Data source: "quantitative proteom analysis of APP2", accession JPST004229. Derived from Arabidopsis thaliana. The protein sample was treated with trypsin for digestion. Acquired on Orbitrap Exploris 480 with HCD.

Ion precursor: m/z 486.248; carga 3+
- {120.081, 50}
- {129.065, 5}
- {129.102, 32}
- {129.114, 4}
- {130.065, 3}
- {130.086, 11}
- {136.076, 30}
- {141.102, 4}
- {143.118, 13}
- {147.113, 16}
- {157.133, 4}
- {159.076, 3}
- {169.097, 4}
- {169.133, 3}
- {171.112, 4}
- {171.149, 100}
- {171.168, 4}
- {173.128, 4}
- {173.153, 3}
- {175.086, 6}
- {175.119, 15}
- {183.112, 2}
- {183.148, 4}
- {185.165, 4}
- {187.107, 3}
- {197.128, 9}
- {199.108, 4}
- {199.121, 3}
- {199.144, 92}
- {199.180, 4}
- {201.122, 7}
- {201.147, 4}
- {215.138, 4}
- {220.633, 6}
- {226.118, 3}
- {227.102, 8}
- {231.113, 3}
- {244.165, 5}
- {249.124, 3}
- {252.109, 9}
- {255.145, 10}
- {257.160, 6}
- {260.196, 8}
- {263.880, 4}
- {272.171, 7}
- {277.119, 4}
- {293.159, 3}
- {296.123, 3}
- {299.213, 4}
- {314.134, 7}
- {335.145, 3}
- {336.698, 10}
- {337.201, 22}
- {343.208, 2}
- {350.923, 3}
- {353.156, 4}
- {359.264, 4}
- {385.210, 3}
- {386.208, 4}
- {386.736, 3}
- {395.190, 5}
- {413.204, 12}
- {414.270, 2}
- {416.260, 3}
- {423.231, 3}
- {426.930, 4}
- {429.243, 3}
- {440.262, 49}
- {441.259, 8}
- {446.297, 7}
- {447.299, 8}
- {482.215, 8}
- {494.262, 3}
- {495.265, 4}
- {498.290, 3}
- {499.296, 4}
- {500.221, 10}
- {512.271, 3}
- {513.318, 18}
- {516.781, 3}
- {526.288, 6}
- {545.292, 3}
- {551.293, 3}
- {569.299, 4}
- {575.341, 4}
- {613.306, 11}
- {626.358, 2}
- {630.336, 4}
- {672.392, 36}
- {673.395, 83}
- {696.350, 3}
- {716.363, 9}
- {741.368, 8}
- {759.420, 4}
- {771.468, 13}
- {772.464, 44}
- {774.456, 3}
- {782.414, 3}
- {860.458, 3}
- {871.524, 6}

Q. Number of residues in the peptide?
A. Number of residues: 12.

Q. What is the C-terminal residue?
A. Arginine, i.e. R.

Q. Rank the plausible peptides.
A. NHTFIQFEPAPR [0.99]

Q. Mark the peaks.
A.
| m/z | ion |
|---|---|
| 120.081 | Imm-F |
| 129.114 | Imm-R |
| 175.119 | y(1) |
| 220.633 | y(4)++ |
| 252.109 | b(2) |
| 255.145 | y(2)-NH3 |
| 272.171 | y(2) |
| 335.145 | b(3)-H2O |
| 343.208 | y(3) |
| 353.156 | b(3) |
| 395.190 | int. EPAP |
| 423.231 | y(4)-NH3 |
| 440.262 | y(4) |
| 482.215 | b(4)-H2O |
| 500.221 | b(4) |
| 551.293 | y(5)-H2O |
| 569.299 | y(5) |
| 613.306 | b(5) |
| 716.363 | y(6) |
| 741.368 | b(6) |

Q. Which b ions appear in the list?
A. b2, b3, b4, b5 and b6.